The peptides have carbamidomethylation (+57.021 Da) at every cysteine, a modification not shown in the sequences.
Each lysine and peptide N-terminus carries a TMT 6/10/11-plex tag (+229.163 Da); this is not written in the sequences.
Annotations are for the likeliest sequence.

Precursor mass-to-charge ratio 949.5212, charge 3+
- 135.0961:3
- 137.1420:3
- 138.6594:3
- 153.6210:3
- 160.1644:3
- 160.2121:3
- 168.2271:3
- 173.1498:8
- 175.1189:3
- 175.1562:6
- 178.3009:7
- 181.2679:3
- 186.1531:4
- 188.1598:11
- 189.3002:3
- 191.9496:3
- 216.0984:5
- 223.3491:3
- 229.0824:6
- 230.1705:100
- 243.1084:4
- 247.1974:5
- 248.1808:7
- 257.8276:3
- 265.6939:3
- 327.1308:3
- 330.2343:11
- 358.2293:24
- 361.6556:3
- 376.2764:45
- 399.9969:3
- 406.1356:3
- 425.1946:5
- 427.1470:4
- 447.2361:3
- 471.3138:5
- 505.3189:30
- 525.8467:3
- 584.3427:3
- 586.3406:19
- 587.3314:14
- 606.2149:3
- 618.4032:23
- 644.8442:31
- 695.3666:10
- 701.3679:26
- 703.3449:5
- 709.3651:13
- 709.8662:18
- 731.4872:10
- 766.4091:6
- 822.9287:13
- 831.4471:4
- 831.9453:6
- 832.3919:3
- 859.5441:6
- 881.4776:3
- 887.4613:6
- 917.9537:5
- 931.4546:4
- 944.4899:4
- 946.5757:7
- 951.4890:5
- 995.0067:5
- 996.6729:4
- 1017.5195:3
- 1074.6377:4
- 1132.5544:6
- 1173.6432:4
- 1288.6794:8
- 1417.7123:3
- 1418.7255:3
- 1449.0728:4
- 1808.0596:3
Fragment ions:
376.2764: y1
505.3189: y2
618.4032: y3
731.4872: y4
859.5441: y5
946.5757: y6
1074.6377: y7
358.2293: b1
471.3138: b2
586.3406: b3
701.3679: b4
1173.6432: b6
587.3314: b6 2+
1288.6794: b7
644.8442: b7 2+
1417.7123: b8
709.3651: b8 2+
822.9287: b10 2+
330.2343: a1
216.0984: internal-QS
243.1084: internal-NQ
703.3449: internal-DDKD
230.1705: intact tag
709.8662: b8 2+ isotope
1418.7255: b8 isotope
Putative IDs:
1. QLDDKDDEINQQSQLIEK (99%)
Formula: C113[13C]12H207N28[15N]3O43
Intensity explained: 67%
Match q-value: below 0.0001
Taxon: Mus musculus
Residues the ladder does not order: K5-D6, I9-N10

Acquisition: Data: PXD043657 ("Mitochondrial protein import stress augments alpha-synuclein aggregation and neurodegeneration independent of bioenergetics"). The analysed material came from Mus musculus. Recorded for this sample: material: spinal cord, Triton X-100 insoluble fraction; extract: 0.5% Triton X-100 insoluble fraction. Digestion: trypsin. Spectrometer: Orbitrap Fusion Lumos.